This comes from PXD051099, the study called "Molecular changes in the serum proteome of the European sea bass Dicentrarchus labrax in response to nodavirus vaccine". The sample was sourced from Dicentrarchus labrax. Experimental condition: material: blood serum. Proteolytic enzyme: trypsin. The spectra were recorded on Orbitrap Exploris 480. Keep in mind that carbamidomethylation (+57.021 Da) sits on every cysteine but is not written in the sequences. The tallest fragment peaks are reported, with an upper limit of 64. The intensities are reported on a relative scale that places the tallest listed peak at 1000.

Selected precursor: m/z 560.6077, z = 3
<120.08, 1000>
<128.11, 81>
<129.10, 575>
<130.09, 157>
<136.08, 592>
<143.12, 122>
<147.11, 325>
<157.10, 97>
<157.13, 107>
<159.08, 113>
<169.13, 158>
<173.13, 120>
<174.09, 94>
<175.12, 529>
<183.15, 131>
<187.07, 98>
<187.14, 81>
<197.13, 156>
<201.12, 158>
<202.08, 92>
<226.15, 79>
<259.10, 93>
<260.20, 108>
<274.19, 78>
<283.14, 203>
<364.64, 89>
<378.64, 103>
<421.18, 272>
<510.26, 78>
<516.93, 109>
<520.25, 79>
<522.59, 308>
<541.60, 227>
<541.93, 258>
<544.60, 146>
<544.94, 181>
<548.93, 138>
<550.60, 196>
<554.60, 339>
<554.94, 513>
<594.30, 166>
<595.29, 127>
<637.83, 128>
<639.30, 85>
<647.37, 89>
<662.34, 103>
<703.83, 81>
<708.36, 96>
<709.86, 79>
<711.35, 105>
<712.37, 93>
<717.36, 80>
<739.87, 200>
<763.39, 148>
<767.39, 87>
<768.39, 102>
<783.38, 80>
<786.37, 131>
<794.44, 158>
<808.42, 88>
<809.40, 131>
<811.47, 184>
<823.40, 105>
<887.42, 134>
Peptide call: GGSGFSPQLPPIETVR + a calcium ion in place of two protons (+37.947 Da) (site open)
Certainty: 35%
Neutral mass: 1678.801 Da
Marked peaks: 175.12 = y(1) +R | 274.19 = y(2) +V | 594.30 = y(10)++ | 637.83 = y(11)++ +S | 711.35 = y(12)++ +F | 739.87 = y(13)++ +G | 783.38 = y(14)++ +S | 522.59 = y(14)+++ | 541.60 = y(15)+++ +G | 202.08 = b(3) +GGS | 259.10 = b(4) +G | 174.09 = a(3) | 554.60 = parent-H2O+++ | 554.94 = parent-NH3+++ | 120.08 = immonium F | 541.93 = y(15)+++ M+1